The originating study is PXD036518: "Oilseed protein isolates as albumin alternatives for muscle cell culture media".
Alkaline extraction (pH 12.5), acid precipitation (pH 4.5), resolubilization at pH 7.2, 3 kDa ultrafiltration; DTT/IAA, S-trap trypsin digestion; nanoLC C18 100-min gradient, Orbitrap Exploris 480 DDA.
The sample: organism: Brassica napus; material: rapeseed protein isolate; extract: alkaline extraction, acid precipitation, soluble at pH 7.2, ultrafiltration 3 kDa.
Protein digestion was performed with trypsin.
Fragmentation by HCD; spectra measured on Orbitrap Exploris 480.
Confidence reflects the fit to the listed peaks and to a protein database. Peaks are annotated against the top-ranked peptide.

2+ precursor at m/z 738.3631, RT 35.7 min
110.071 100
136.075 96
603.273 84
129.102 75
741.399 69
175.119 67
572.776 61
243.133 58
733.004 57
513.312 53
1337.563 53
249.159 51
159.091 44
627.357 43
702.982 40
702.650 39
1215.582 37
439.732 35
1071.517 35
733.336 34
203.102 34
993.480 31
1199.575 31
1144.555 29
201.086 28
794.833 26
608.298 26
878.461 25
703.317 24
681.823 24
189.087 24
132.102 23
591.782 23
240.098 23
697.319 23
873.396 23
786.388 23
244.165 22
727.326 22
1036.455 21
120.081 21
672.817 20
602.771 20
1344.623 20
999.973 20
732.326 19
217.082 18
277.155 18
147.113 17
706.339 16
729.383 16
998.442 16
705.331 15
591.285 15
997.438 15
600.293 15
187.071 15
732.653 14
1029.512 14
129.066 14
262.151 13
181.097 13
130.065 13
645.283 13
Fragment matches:
132.102 → y1
243.133 → y2-H2O
572.776 → b10++
608.298 → b11++
672.817 → b12++
1029.512 → b9
1144.555 → b10
1215.582 → b11
1344.623 → b12
Match: KVKDTLNDDDAEL (confidence 90%)
Formula: C61H102N16O26
Precursor mass error: -2.4 ppm
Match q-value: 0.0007
Source protein: (rape) hypothetical protein (DARMORV10_C05P48830.1, A0A816LR41)
Residues: 284-296
Organism: Brassica napus
Precursor neutral mass: 1474.712 Da